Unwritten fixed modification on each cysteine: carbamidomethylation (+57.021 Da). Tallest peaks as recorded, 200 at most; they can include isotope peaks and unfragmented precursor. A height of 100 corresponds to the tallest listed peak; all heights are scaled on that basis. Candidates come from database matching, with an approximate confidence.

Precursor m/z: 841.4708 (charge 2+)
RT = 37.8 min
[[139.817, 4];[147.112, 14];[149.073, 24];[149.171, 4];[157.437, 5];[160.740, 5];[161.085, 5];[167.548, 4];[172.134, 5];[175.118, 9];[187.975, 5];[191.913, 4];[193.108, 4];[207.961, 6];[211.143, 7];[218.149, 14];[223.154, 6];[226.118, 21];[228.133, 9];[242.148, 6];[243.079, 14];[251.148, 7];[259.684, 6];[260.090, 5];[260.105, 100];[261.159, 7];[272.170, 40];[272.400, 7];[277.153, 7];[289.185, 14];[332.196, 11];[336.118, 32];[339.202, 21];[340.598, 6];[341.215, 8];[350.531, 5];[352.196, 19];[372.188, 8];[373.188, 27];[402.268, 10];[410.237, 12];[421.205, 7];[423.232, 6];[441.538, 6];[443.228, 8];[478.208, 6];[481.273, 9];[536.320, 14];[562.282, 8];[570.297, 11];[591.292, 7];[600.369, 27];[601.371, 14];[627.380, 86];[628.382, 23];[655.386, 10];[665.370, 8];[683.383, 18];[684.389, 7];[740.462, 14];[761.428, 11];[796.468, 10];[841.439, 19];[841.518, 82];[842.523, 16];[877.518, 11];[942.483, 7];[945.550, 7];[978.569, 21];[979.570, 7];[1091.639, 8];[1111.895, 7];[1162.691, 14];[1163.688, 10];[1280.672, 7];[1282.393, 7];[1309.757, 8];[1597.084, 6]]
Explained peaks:
* 260.105 = b2
* 627.380 = y6
* 373.188 = b3
* 628.382 = y6 M+1
* 978.569 = y9
* 339.202 = int. LPQ
* 226.118 = int. PQ
* 352.196 = int. ITH
* 289.185 = y3
* 243.079 = b2-NH3
* 218.149 = y2
* 147.112 = y1
* 1162.691 = y11
* 740.462 = y7
* 410.237 = int. PQIA
* 877.518 = y8
* 332.196 = int. IFA
* 402.268 = y4
* 1163.688 = y11 M+1
* 655.386 = y12²⁺
* 481.273 = y9-NH3²⁺
* 1309.757 = y12
* 251.148 = int. HL
* 211.143 = int. LP
* 261.159 = int. IF
* 1280.672 = b11
* 591.292 = b5
* 979.570 = y9 M+1
* 942.483 = b8
* 423.232 = int. AITH
* 242.148 = int. QI
* 223.154 = int. HL-CO
Peptide: MQIFAITHLPQIAAK
Conf.: 0.99
Chemical formula: C78H128N20O19S | Theoretical neutral mass: 1680.9385 Da | Error: -6.8 ppm | Cleavages seen: 12 of 14 | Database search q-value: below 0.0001

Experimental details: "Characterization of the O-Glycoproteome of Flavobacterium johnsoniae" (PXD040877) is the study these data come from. Sample organism: Flavobacterium johnsoniae UW101. The sample: strain: UW101; material: soluble fraction; extract: SDS-PAGE gel bands, trypsin digest. Enzyme used for proteolysis: trypsin. The peptides were measured on Orbitrap Fusion Lumos.